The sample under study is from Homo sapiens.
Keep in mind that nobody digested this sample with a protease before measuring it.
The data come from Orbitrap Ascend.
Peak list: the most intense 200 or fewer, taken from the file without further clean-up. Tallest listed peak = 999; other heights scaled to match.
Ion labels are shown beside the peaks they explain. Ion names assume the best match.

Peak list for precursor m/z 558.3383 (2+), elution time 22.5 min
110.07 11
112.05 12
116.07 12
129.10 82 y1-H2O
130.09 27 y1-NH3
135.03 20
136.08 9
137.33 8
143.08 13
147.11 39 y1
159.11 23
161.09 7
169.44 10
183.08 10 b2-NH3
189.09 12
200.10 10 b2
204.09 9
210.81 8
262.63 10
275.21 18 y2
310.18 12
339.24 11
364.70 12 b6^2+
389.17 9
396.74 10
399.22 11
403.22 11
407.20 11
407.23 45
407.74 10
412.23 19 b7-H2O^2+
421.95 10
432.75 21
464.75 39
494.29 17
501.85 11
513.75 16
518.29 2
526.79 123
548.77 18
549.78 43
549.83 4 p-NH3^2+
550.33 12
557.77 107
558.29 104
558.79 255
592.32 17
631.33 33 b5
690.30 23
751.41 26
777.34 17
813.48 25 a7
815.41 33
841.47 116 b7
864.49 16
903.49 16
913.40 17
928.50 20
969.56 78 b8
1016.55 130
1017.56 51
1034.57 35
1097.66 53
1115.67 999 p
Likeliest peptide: AQFRQPLKK
Confidence in the match: 90%
Mods: none | Formula: C51H86N16O12 | Mass error: +0.8 ppm | Share of listed intensity explained: 49% | Bonds covered: 5 of 8 | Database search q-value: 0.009 | Taxon: Homo sapiens | Precursor neutral mass: 1114.662 Da | Order not fixed by the main ion series: A1-Q2, F3-Q5